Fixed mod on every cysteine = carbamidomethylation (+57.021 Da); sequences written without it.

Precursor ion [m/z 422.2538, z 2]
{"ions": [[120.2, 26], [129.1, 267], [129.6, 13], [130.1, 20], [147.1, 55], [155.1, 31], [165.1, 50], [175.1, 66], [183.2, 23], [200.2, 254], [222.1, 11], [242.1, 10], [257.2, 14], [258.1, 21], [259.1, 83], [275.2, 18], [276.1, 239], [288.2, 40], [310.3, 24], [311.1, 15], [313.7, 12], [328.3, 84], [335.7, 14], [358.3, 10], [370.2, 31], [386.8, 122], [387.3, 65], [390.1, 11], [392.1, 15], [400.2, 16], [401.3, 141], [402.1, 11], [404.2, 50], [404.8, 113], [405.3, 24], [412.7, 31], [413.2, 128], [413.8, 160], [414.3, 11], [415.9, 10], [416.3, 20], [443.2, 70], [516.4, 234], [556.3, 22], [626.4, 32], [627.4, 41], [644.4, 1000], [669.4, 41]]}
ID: AKQDILR
How sure: confident
Chemical formula: C36H66N12O11; Precursor error: -5.2 ppm; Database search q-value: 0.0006; Protein match: Elongation factor 1-gamma (AB1Y20_011907, A0AB34IKR5); Protein's organism: Prymnesium parvum
Assignments: y1 at 175.1 | y2 at 288.2 | y3 at 401.3 | y4 at 516.4 | y4++ at 259.1 | y5 at 644.4 | y6++ at 386.8 | b2 at 200.2 | b3 at 328.3 | b4 at 443.2 | b5 at 556.3 | b6 at 669.4 | y5-H2O at 626.4 | y5-NH3 at 627.4 | b2-NH3 at 183.2 | b3-H2O at 310.3 | prec-H2O++ at 413.2

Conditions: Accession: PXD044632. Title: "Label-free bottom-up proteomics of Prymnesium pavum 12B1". organism=Prymnesium parvum. The sample: strain: 12B1; material: lyophilized cell pellet; extract: tryptic peptides (urea/SDS lysate). Proteins were subjected to digestion with trypsin. Precursors were fragmented using CID; instrument: Orbitrap Fusion. Expect fragment mass errors of up to 0.5 m/z.